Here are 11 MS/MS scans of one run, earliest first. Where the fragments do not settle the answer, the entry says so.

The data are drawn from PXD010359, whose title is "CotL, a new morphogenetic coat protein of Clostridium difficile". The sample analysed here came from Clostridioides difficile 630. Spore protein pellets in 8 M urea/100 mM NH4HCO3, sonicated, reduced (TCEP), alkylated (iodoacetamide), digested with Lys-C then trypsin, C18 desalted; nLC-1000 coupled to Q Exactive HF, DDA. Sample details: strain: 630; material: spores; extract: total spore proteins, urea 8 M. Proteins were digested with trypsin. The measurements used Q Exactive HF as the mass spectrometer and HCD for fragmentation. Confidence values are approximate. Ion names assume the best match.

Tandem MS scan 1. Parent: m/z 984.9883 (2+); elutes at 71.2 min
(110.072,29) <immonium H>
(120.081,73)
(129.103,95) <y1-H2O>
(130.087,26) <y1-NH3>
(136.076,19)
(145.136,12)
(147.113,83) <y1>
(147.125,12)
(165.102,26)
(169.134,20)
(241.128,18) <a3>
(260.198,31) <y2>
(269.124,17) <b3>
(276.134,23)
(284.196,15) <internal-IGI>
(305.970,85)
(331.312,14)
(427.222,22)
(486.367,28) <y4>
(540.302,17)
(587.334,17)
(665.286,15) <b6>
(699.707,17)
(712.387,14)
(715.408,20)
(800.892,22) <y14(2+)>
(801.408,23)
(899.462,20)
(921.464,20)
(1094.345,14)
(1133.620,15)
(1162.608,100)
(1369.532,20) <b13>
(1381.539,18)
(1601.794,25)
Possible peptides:
* GNPVHC(cam)GDSDC(cam)IGILIIK isolated at M+1	fairly high
Chemical formula: C83H138N24O27S2
Protein match: Transcriptional regulator, Crp family (CD630_06290, Q189H6)
Position in protein: 40-57
Residues whose order the peaks leave open: G1-P3, H5-C6, G7-G13

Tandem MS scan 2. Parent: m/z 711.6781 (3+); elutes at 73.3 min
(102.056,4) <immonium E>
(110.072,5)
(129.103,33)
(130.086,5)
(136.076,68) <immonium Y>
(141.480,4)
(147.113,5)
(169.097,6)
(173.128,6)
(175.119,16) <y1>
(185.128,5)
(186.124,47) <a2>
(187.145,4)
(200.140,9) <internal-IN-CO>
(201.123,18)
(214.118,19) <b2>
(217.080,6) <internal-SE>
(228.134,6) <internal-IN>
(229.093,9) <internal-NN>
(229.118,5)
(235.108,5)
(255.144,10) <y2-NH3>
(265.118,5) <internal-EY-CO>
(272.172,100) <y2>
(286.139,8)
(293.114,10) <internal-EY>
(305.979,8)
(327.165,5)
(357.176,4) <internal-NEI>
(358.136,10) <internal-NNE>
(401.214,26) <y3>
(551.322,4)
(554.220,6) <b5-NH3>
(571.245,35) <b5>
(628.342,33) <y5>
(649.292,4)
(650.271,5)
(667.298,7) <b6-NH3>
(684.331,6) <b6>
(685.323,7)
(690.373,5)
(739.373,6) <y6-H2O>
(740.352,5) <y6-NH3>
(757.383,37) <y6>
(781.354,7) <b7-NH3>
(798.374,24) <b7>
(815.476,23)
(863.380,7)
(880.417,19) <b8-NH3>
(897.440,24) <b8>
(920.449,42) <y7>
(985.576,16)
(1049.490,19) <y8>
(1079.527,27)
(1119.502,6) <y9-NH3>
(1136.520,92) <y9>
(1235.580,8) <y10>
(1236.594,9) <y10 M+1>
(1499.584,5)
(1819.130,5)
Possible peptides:
* NVNNEINVVSEYENIEPR isolated at M+1	high
Chemical formula: C90H142N26O34
Protein match: Glucose-1-phosphate adenylyltransferase (glgC, Q18A75)
Position in protein: 361-378
Residues whose order the peaks leave open: N1-V2, N3-E5, N14-I15

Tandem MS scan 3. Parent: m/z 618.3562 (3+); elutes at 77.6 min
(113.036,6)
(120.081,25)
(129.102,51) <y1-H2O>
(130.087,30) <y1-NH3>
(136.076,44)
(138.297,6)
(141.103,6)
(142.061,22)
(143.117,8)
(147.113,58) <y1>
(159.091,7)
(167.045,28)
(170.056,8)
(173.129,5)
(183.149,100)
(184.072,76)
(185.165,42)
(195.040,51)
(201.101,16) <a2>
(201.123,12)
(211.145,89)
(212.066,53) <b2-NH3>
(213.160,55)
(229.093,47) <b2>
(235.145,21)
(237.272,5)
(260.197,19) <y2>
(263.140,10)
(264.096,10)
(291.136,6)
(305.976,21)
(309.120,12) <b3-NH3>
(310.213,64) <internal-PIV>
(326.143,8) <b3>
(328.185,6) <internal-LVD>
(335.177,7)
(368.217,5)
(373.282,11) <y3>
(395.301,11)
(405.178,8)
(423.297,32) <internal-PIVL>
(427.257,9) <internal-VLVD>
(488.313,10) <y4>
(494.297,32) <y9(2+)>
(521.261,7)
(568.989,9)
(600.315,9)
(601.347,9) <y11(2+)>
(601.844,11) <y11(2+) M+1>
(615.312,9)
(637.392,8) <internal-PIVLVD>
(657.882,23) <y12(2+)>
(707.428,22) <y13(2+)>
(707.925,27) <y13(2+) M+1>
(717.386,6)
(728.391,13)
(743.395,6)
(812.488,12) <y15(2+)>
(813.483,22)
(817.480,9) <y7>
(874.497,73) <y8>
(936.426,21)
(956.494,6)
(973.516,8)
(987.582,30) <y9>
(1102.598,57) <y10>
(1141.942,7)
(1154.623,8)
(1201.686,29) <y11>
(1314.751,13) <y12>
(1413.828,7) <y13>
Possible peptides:
* NNPIVLVDIGSNKDILK isolated at M+1	high
Chemical formula: C82H142N22O26
Protein match: Cell surface protein cwp29 (cwp29, Q182K4)
Position in protein: 261-277
Residues whose order the peaks leave open: S11-K13

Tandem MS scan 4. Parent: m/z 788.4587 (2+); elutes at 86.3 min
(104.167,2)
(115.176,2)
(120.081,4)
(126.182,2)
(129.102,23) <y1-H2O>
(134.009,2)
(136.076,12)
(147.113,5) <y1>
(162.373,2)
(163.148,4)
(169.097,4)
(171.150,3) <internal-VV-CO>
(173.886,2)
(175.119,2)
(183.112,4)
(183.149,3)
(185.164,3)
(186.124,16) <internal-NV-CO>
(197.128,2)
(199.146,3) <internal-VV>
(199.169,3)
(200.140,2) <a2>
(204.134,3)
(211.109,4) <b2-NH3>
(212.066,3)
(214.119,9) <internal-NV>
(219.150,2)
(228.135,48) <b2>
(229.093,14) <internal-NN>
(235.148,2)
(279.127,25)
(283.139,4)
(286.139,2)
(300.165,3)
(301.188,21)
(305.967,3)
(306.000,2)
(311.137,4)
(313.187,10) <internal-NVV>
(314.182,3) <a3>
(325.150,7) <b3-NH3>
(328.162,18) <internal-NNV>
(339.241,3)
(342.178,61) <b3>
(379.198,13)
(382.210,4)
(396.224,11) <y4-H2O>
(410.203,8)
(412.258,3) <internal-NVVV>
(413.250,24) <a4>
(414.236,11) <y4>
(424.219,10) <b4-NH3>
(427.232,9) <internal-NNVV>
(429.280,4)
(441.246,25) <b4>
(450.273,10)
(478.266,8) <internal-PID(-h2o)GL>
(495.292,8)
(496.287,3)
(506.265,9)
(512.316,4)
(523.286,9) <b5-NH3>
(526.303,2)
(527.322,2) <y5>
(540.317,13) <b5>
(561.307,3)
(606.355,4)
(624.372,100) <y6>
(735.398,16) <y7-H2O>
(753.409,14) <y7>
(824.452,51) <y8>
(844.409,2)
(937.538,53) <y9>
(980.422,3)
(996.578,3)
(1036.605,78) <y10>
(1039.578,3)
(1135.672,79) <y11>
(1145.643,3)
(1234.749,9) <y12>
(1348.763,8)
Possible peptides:
* LNNVVVIAEPID(-h2o)GLK	fairly high
Chemical formula: C72H122N18O21
Protein match: Glycine reductase complex component B subunits alpha and beta (Selenoprotein PB alpha/beta) (grdE, Q185M5)
Position in protein: 131-145
Residues whose order the peaks leave open: L1-N2, D12-L14

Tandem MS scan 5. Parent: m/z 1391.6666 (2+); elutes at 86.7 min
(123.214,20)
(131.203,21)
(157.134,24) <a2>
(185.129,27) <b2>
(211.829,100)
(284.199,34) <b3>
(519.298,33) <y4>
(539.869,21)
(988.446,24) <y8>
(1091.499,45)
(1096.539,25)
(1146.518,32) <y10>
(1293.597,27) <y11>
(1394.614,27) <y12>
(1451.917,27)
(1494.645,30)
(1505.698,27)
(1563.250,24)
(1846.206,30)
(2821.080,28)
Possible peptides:
* LAVIGSGTM(ox)GSGIVQTFASC(cam)GHDVC(cam)LK isolated at M+1	medium
* LAVIGSGTM(ox)GSGIVQ(deam)TFASC(cam)GHDVC(cam)LK	very low
A deamidated peptide is hard to tell from a heavier isotope of the unmodified one.
Protein match: 3-hydroxybutyryl-CoA dehydrogenase (hbd, P45364)
Position in protein: 3-29

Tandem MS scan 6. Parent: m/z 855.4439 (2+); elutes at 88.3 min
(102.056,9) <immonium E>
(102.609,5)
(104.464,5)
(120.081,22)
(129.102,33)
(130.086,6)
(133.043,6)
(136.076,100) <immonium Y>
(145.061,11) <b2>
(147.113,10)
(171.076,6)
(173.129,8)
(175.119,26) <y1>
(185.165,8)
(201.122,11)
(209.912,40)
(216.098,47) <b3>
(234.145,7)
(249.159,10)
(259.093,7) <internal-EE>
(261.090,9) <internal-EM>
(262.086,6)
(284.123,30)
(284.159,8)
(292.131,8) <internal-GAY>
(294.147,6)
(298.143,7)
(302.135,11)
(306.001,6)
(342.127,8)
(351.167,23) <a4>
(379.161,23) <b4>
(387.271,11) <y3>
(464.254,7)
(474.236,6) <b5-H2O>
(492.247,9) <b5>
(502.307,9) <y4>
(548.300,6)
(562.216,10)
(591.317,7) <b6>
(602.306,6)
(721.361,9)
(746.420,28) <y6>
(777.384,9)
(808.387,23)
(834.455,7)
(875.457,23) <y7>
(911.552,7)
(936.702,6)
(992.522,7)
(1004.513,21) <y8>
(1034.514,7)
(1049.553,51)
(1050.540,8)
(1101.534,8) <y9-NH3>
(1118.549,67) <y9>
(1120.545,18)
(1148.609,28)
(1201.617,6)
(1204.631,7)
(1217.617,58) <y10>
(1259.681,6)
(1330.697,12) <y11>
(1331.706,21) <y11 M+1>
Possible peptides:
* SGAYLVNEEMIDVLR isolated at M+1	fairly high
Chemical formula: C74H121N19O25S
Protein match: Probable butyrate kinase (buk2, Q181W4)
Position in protein: 84-98
Residues whose order the peaks leave open: S1-G2, M10-I11, V13-L14

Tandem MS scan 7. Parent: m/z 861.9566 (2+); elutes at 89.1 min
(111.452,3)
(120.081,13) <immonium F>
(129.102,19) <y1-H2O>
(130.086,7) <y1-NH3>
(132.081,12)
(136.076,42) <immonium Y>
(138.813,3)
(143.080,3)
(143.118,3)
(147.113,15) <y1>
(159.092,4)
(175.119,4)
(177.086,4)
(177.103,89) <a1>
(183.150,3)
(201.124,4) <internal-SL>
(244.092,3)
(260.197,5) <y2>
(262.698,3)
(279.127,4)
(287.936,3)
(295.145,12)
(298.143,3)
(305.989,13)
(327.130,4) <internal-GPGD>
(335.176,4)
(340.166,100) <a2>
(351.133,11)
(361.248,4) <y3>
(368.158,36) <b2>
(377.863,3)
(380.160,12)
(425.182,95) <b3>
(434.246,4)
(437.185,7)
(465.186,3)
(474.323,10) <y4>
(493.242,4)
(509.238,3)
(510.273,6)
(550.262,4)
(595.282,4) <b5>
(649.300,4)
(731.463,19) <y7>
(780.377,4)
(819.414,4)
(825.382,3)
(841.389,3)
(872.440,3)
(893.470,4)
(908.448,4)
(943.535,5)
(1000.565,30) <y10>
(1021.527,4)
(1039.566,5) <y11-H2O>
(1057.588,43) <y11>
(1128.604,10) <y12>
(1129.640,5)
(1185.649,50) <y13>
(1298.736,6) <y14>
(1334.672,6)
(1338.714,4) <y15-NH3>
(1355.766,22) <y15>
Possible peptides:
* (cam)-FYGIGAGPGDGSLLTIK	low

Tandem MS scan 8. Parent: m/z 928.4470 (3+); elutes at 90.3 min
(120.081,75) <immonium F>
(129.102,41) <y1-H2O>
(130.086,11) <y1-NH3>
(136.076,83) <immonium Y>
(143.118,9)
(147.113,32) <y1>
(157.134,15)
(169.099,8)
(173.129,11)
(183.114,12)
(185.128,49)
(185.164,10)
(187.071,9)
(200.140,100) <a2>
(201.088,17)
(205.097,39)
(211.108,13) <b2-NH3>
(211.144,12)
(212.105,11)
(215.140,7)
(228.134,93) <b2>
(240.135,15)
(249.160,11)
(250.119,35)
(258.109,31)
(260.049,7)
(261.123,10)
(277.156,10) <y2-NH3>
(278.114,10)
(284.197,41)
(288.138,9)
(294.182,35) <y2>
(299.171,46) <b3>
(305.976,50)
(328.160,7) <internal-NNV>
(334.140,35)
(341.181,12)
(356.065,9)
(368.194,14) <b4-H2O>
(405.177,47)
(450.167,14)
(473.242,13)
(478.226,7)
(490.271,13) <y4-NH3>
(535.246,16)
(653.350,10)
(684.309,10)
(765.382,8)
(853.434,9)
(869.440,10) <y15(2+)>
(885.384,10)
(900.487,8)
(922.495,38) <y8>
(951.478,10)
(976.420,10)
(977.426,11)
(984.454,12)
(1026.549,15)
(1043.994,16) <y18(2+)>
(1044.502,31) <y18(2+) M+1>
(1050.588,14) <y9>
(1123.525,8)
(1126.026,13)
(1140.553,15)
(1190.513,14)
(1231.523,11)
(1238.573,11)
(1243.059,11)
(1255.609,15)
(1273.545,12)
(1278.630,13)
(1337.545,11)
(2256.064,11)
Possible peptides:
* NLASFYGEYSNEEEVKSTINNVFK isolated at M+1	fairly high
Chemical formula: C124H184N30O43
Protein match: Threonine synthase (thrC, Q185Q9)
Position in protein: 364-387
Residues whose order the peaks leave open: N1-L2, S4-Y6, G7-Y9, S10-V15, S17-V22

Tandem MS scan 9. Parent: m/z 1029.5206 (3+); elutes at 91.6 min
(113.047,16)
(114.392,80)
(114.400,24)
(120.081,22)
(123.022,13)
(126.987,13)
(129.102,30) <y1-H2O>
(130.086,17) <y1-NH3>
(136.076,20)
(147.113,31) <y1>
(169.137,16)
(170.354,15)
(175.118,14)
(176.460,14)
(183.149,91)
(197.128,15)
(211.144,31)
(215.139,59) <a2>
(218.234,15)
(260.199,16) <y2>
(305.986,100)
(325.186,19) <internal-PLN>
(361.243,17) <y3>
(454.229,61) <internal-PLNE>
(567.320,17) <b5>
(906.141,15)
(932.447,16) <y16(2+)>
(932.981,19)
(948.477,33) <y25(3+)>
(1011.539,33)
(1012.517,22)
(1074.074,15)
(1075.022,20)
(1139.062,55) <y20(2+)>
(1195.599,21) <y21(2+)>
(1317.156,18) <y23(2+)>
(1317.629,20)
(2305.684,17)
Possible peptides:
* ELPLNEIENAVTEENSSKEVEEQLTIK isolated at M+1	fairly high
Chemical formula: C131H217N33O52
Protein match: ATP-dependent zinc metalloprotease FtsH (ftsH2, Q181G0)
Position in protein: 612-638
Residues whose order the peaks leave open: E1-L2, P3-L4, E8-V11, T12-L24

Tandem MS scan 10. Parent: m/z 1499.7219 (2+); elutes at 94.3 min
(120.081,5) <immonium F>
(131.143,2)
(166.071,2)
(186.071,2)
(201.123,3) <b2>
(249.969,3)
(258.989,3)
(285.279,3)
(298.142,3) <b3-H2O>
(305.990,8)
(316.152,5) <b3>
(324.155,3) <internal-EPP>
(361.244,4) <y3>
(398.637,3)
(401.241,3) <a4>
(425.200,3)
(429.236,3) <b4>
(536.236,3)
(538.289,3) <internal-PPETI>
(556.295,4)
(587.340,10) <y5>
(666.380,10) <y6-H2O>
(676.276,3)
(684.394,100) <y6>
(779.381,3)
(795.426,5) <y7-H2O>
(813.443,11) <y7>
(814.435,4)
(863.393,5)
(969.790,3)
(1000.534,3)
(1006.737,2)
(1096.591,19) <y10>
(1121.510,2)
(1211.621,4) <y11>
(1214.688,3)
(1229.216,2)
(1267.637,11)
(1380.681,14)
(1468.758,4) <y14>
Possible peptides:
* LSDIYGEENVFDFSIGN(deam)PSVEPPETIK isolated at M+1	medium
* LSDIYGEEN(deam)VFDFSIGNPSVEPPETIK isolated at M+1	very low
Protein match: Aminotransferase (CD630_28280, Q183R4)
Position in protein: 29-55

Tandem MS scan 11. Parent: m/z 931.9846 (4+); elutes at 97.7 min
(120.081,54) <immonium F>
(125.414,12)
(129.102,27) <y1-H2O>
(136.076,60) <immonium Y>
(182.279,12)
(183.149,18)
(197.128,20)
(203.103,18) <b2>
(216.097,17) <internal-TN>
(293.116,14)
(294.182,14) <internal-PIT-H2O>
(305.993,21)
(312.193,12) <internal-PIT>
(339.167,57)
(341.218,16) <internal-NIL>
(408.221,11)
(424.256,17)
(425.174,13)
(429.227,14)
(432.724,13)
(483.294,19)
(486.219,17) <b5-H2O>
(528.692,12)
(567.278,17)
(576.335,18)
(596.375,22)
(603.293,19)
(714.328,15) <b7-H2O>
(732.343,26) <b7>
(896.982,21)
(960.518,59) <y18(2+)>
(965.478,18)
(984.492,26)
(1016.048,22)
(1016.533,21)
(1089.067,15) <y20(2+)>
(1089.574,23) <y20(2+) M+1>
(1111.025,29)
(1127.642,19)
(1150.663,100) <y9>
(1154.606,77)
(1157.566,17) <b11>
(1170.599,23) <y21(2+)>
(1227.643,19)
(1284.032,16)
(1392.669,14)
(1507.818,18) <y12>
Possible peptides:
* TTTEAVEPITNILYEQGAGGAVIEDPKDFLFQKK isolated at M+2	fairly high
Chemical formula: C168H264N40O55
Protein match: Ribosomal protein L11 methyltransferase (prmA, Q182D8)
Position in protein: 11-44
Residues whose order the peaks leave open: T3-E7, P8-N11, E15-Q16, G17-V22, I23-D25, P26-K34